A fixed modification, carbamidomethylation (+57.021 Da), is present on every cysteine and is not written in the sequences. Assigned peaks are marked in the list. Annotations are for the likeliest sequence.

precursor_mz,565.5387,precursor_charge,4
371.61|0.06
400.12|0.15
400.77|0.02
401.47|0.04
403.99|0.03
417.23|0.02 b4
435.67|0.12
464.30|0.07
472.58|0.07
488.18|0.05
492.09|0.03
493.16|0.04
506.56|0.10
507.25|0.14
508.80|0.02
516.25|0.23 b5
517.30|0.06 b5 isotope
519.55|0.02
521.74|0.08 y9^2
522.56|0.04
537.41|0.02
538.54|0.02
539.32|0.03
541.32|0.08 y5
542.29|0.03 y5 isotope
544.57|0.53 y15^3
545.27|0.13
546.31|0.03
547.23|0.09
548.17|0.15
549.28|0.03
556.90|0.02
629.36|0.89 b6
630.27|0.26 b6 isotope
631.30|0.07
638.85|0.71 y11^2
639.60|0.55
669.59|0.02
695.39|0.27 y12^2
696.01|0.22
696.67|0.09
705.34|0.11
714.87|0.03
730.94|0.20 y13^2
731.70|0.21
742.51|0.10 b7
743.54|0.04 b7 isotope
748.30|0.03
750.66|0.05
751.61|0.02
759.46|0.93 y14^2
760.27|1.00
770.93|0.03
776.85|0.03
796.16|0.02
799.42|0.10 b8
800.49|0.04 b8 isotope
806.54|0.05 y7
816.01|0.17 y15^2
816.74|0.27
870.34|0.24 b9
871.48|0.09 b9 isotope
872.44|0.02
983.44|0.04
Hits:
* M[Oxidation]D[Dehydrated]GDVIIGALFSVHHQPPAEK: 45%
* M[Oxidation]DGD[Dehydrated]VIIGALFSVHHQPPAEK: 45%
Protein: Metabotropic glutamate receptor 1 (Grm1, P97772)
Measured neutral mass: 2258.126 Da

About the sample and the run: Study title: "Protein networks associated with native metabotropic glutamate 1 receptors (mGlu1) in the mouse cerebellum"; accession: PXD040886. The sample was prepared from Mus musculus. Cerebellar P2 fractions solubilized in deoxycholate/NP-40/SDS, immunoprecipitated with anti-mGlu1α antibodies on Protein-A Dynabeads, short SDS-PAGE, in-gel trypsin digestion; nano-LC C18, LTQ Orbitrap XL, data-dependent top-10 CID, Sequest search. Recorded for this sample: material: cerebellum; genotype: wild type; treatment: immunoprecipitation with anti-mGlu1α antibody. Digestion of the proteins employed trypsin. Dissociation method: CID. The fragment scans are low resolution (about ±0.5 m/z).